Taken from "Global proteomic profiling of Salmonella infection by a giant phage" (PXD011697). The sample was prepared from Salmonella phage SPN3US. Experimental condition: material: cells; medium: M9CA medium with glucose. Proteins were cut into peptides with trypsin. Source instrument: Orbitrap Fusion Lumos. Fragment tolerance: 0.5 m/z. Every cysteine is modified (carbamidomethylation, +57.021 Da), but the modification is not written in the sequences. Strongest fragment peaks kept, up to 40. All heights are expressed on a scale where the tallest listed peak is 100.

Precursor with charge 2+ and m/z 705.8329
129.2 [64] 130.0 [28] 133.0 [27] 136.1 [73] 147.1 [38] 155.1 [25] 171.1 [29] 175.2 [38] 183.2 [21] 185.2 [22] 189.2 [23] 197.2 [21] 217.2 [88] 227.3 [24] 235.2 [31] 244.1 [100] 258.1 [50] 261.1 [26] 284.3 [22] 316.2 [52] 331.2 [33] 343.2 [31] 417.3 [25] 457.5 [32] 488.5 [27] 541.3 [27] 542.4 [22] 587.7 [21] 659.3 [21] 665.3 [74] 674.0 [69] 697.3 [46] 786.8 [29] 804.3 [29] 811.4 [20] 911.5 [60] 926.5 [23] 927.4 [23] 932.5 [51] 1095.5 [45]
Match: QDPFVAMMLCAK
Estimated probability: 80%
Competing matches: DQPFVAMMLCAK, probability 10%
Interpreted peaks (first sequence): 129.2 (y1-H2O); 147.1 (y1); 227.3 (b2-NH3); 244.1 (b2); 488.5 (b4)